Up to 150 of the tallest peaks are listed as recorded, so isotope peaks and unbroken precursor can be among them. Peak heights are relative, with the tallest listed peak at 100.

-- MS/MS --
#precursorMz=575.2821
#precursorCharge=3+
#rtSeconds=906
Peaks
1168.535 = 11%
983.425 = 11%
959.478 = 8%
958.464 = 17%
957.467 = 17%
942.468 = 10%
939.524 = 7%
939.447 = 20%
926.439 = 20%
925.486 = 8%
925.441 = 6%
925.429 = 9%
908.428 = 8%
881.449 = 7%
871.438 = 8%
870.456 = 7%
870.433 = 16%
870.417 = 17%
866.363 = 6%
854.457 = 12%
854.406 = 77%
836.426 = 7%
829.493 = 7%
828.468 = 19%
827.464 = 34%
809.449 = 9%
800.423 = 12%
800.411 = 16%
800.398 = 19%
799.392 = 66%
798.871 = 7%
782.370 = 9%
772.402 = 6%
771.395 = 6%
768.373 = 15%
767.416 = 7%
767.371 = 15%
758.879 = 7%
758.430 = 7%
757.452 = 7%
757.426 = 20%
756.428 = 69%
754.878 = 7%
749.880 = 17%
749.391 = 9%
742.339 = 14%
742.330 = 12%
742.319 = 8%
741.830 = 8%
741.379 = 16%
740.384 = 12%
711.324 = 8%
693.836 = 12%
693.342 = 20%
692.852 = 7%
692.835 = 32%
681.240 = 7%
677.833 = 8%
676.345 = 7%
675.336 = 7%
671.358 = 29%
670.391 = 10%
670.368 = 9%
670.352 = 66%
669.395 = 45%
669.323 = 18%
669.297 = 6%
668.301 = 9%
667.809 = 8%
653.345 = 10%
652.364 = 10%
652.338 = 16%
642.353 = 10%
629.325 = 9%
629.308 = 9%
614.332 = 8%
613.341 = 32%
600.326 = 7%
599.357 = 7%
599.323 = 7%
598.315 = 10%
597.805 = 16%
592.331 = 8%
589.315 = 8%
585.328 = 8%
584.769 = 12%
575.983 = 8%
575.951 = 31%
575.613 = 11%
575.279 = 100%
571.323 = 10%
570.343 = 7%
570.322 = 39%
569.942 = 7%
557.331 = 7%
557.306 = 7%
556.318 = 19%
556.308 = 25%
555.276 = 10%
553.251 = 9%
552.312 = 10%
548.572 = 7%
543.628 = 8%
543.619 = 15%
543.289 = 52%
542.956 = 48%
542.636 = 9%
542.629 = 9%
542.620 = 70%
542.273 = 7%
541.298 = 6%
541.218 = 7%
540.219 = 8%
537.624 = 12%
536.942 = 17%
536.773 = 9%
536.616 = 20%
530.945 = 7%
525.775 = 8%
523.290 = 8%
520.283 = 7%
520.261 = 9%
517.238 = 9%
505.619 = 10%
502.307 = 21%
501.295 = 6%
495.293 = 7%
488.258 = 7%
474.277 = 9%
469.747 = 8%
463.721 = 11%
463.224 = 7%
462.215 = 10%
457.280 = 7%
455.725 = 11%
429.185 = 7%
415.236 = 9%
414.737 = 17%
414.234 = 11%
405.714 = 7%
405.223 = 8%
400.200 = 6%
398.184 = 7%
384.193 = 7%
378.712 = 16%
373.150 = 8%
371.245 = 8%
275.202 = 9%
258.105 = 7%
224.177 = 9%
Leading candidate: YAGHKNQSAT[Phospho]LLGQR
ID confidence: medium
Other candidates: YAGHKNQAST[Phospho]LLGQR (very low)
The peaks leave doubt about the order of one residue pair.
Measured neutral mass: 1722.824 Da
Peak assignments (best match):
384.193  y6++
400.200  b7++
414.234  y8-H3PO4++
429.185  b4+
542.620  parent-H3PO4+++
542.956  parent-H3PO4+++ isotope
543.289  parent-H3PO4+++ 2nd isotope
543.619  parent-H3PO4+++ 3rd isotope
543.628  parent-H3PO4+++ 3rd isotope
575.279  parent+++
575.613  parent+++ isotope
669.395  y6-H3PO4+
711.324  b13++
767.371  y6+
782.370  b7-NH3+
799.392  b7+
800.398  b7+ isotope
827.464  y8-H3PO4+
828.468  y8-H3PO4+ isotope
908.428  y8-NH3+
925.441  y8+
939.447  b9-H2O+
957.467  b9+
958.464  b9+ isotope

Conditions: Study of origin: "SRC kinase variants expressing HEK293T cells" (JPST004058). Species of origin: Homo sapiens. Sample details: strain: HEK293T; material: cell lysate; extract: TiO2 phosphopeptide enrichment; genotype: GFP only (control). Digestion protease: trypsin.